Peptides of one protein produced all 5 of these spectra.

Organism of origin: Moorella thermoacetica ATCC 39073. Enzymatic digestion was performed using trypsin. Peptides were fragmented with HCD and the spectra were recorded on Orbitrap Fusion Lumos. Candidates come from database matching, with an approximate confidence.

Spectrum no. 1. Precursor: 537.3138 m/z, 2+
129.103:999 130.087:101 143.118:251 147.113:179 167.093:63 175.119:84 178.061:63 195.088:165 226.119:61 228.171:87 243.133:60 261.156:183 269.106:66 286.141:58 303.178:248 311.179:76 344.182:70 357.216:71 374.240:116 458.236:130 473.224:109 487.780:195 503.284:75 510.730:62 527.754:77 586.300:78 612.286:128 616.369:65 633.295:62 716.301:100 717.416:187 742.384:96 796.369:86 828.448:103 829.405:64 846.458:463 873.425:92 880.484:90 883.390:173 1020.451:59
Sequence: VKETLEINK
Match probability: 99%
Ion assignments:
129.10	y1-H2O
846.46	y7
487.78	y8++
717.42	y6
261.16	y2
147.11	y1
374.24	y3
473.22	ETLE internal
828.45	y7-H2O
130.09	y1-NH3
228.17	b2
503.28	y4
357.22	b3
344.18	ETL internal
616.37	y5

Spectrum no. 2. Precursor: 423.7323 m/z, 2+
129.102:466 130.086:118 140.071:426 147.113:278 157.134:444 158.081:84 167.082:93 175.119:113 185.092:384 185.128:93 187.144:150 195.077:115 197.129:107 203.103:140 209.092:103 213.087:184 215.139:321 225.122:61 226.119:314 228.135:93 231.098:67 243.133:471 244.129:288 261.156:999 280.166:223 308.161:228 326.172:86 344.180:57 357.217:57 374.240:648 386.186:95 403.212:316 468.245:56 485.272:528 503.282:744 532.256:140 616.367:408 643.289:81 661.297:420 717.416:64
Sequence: ETLEINK
Match probability: 99%
Ion assignments:
261.16	y2
503.28	y4
374.24	y3
485.27	y4-H2O
243.13	LE internal
129.10	y1-H2O
616.37	y5
215.14	TL internal
244.13	y2-NH3
147.11	y1
213.09	b2-H2O
187.14	TL-CO internal
203.10	a2
130.09	y1-NH3
197.13	TL-H2O internal
228.14	IN internal
326.17	b3-H2O
231.10	b2
717.42	y6
225.12	LE-H2O internal
357.22	y3-NH3
344.18	b3

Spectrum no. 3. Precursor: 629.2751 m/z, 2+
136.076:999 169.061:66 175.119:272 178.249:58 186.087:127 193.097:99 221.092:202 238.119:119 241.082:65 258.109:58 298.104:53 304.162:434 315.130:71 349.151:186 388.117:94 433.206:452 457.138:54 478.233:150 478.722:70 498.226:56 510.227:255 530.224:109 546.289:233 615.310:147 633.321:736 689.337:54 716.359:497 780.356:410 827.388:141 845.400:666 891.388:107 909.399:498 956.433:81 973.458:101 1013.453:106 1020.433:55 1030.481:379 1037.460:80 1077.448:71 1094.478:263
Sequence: YGQEM(+15.99)SIEER
Match probability: 99%
Ion assignments:
136.08	Imm-Y
633.32	y5
845.40	y7-CH4SO
909.40	y7
716.36	y6-CH4SO
433.21	y3
304.16	y2
780.36	y6
1030.48	y9-CH4SO
175.12	y1
1094.48	y9
510.23	y8-H2O++
546.29	y4
221.09	b2
349.15	b3
615.31	y5-H2O
186.09	GQ internal
891.39	y7-H2O
973.46	y8-CH4SO
193.10	a2
1037.46	y8
315.13	GQE internal
1077.45	y9-NH3
258.11	QE internal
1020.43	y8-NH3

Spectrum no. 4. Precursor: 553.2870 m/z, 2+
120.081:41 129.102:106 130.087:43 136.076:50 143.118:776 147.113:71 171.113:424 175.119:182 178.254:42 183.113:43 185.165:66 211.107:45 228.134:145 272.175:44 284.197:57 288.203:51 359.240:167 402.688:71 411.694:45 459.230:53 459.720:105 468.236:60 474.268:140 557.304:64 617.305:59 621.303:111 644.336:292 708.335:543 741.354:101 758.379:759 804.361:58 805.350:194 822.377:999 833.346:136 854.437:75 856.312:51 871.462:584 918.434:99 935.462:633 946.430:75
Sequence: AVINSM(+15.99)DAIR
Match probability: 99%
Ion assignments:
822.38	y7
143.12	a2
758.38	y7-CH4SO
935.46	y8
871.46	y8-CH4SO
708.34	y6
171.11	b2
644.34	y6-CH4SO
805.35	y7-NH3
175.12	y1
359.24	y3
228.13	IN internal
474.27	y4
621.30	y5
459.72	y8-NH3++
918.43	y8-NH3
402.69	y7-H2O++
557.30	y5-CH4SO
468.24	y8++
804.36	y7-H2O
284.20	b3
459.23	y8-H2O++
288.20	y2
411.69	y7++

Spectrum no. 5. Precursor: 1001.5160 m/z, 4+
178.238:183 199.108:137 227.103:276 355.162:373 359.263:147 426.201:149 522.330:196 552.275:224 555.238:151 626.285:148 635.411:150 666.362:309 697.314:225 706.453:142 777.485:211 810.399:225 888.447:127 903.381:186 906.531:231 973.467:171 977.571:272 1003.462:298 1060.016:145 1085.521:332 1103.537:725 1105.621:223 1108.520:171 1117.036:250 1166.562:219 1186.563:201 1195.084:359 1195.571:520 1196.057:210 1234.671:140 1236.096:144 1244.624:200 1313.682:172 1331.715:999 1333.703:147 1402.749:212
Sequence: LVHTHWNSQPLGNYDQDLNVGVIAPEQAEAALYVLK
Match probability: 99%
Ion assignments:
1331.72	y12
1103.54	b9
355.16	PEQ internal
1195.08	b21++
1085.52	b9-H2O
666.36	y12++
1003.46	b17++
227.10	PE internal
977.57	y9
1117.04	b19++
906.53	y8
552.28	b9++
1105.62	y10
1166.56	b20++
1402.75	y13
777.49	y7
1186.56	b21-NH3++
1244.62	b22++
522.33	y4
1313.68	b11
1108.52	b19-NH3++
555.24	PEQAE internal
635.41	y5
426.20	APEQ internal
359.26	y3
1060.02	b18++
1236.10	b22-NH3++
706.45	y6
1234.67	y11
199.11	PE-CO internal
888.45	b7

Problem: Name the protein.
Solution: Xylose isomerase (Moth_2026, Q2RGW7).

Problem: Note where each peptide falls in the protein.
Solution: YGQEMSIEER (47-56), VKETLEINK (131-139), ETLEINK (133-139), LVHTHWNSQPLGNYDQDLNVGVIAPEQAEAALYVLK (263-298), AVINSMDAIR (320-329).

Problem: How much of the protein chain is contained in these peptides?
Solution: Coverage = 65/380 residues = 17%.